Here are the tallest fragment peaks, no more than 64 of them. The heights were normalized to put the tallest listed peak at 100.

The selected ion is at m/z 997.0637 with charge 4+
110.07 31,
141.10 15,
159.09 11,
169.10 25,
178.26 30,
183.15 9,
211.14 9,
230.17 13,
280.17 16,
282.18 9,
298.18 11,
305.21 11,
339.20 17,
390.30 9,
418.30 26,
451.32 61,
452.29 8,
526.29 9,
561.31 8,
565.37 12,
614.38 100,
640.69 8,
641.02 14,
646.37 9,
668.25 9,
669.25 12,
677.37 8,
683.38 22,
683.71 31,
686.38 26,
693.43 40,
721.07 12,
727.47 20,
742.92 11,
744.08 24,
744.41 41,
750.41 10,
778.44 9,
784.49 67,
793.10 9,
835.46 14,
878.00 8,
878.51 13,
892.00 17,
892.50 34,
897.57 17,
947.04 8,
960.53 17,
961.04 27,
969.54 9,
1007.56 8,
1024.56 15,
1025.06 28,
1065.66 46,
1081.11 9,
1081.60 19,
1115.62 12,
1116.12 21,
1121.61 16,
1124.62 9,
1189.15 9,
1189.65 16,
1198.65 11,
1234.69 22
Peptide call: [+304.2071]-IFQWQNIHLAGGLHQLSFPLSVEPALGIYK[+304.2071], probability 0.99
Mods: a TMTpro tag on the N-terminus and a TMTpro tag on K30
Precursor mass error: -0.5 ppm
Matched intensity: 83%
Backbone bonds with an ion: 21 of 29
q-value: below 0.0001
Order not fixed by the main ion series: W4-Q5, F18-E23, P24-A25
Assigned peaks: 110.07 -> imm H, 141.10 -> int PA-CO, 159.09 -> imm W, 169.10 -> int PA, 183.15 -> int PL-CO, 211.14 -> int PL, 280.17 -> int PLS-H2O, 282.18 -> int PAL, 298.18 -> int PLS, 305.21 -> tag ion, 339.20 -> int PALG, 390.30 -> a1+, 418.30 -> b1+, 451.32 -> y1+, 452.29 -> int PALGI, 526.29 -> int PLSVE, 565.37 -> b2+, 614.38 -> y2+, 640.69 -> b14+++, 641.02 -> b14+++ 13C, 677.37 -> b8-H2O++, 683.38 -> b15+++, 683.71 -> b15+++ 13C, 686.38 -> b8++, 693.43 -> b3+, 721.07 -> b16+++, 727.47 -> y3+, 742.92 -> b9++, 778.44 -> b10++, 784.49 -> y4+, 835.46 -> b12++, 892.00 -> b13++, 892.50 -> b13++ 13C, 897.57 -> y5+, 960.53 -> b14++, 961.04 -> b14++ 13C, 1007.56 -> b5+, 1024.56 -> b15++, 1025.06 -> b15++ 13C, 1065.66 -> y7+, 1081.11 -> b16++, 1081.60 -> b16++ 13C, 1115.62 -> b17-H2O++, 1116.12 -> b17-NH3++, 1121.61 -> b6+, 1124.62 -> b17++, 1189.15 -> b18-H2O++, 1189.65 -> b18-NH3++, 1234.69 -> b7+

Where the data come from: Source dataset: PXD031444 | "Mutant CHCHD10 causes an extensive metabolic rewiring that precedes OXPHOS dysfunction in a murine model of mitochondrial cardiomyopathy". Sample organism: Mus musculus. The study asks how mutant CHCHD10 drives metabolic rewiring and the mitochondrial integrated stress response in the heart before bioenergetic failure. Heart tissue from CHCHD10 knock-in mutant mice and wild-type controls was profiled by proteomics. Conditions of this sample: material: heart. Proteolytic enzyme: trypsin. Instrument used: Orbitrap Fusion Lumos. Fragmentation used: HCD.